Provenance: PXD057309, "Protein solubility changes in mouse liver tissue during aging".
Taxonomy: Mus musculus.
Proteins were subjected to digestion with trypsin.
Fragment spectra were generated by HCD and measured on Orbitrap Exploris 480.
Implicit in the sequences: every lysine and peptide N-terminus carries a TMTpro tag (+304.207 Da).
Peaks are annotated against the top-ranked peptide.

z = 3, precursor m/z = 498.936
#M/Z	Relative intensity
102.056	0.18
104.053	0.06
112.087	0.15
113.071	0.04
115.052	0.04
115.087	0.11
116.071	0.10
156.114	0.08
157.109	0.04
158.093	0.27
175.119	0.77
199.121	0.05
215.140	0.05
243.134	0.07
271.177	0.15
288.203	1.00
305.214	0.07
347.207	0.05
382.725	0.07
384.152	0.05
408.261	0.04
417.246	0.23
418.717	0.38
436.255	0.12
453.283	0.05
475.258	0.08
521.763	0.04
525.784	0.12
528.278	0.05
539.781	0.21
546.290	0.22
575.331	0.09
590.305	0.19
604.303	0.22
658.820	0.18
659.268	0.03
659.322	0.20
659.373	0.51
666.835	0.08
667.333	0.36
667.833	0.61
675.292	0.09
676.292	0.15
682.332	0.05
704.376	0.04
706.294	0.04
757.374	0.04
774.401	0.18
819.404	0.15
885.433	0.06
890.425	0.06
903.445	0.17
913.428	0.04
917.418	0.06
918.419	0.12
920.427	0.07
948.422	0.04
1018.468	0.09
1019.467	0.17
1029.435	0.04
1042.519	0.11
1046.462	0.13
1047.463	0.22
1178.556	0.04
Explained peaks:
288.203: y2
175.119: y1
659.373: y5
418.717: b4^2
158.093: y1-NH3
417.246: y3
546.290: y4
604.303: b7^2
539.781: b6^2
102.056: immonium E
774.401: y6
903.445: y7
112.087: immonium R-NH3
271.177: y2-NH3
819.404: b4-NH3
436.255: b1
1042.519: y8-NH3
575.331: b2-NH3
475.258: b5^2
305.214: whole tag
243.134: internal-LE
885.433: y7-H2O
104.053: immonium M
215.140: internal-LE-CO
528.278: y4-H2O
408.261: a1
157.109: y1-H2O
521.763: y8-NH3^2
757.374: y6-NH3
704.376: b3-NH3
Ranking:
- MREDLEELR (0.99)
Molecular formula: C56[13C]7H108N16[15N]2O21S; Calculated mass: 1493.7833 Da; Explained intensity: 60%; Bonds covered: 8 of 8; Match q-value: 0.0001; Protein's organism: Mus musculus; Observed mass: 1493.786 Da